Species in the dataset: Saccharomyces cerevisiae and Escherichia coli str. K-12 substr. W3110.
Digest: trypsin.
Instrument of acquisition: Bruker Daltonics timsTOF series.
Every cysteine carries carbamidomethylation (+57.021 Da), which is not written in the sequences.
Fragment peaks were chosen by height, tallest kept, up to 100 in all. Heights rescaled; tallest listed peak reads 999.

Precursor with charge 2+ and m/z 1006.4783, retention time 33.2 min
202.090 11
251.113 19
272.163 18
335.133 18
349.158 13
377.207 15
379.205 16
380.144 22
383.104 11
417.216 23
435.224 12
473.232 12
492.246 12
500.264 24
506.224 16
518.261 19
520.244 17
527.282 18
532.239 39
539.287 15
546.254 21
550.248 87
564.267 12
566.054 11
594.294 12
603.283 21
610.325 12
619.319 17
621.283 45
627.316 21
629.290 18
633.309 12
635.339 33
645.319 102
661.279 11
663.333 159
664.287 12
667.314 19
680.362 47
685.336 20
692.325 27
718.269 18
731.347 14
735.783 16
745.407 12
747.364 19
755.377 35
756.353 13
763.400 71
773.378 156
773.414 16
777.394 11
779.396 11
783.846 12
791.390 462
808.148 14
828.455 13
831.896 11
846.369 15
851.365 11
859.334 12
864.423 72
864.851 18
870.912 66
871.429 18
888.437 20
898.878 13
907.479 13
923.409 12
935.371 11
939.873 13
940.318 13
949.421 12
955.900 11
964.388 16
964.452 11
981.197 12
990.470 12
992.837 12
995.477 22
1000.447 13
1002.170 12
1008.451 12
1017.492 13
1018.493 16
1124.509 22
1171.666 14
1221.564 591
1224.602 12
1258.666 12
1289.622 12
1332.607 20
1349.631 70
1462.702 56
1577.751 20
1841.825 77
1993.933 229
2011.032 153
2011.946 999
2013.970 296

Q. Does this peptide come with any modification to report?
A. No, there is none to report.

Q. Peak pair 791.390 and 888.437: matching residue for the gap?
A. Between the peaks lies a gap of 97.047, matching proline (P), for which the residue mass is 97.053.

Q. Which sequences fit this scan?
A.
- VATYDLQPEMSSAELTEK (confidence 0.99)

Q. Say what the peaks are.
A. 2011.946 = precursor, 1221.564 = y11, 791.390 = b7, 663.333 = b6, 773.378 = b7-H2O, 645.319 = b6-H2O, 550.248 = b5, 1841.825 = y16, 864.423 = y8, 763.400 = a7, 1349.631 = y12, 870.912 = y15^2, 1462.702 = y13, 532.239 = b5-H2O, 635.339 = a6, 417.216 = b4-H2O, 380.144 = internal-TYD, 995.477 = y9, 1124.509 = y10, 888.437 = b8, 1332.607 = y12-NH3, 1577.751 = y14, 272.163 = b3, 871.429 = b8-NH3, 619.319 = y5, 377.207 = y3, 1000.447 = b9-NH3, 1017.492 = b9, 435.224 = b4, 777.394 = y7

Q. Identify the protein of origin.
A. 2,3-bisphosphoglycerate-independent phosphoglycerate mutase (gpmI, Q8XDE9, Escherichia coli), residues 365 to 382.

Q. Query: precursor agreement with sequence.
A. Against the calculated m/z of 1006.4801, the error is -1.8 ppm.

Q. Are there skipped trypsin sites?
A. Zero.

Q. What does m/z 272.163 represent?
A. That peak, m/z 272.163, is b3: the first 3 residues (VAT), charge 1+.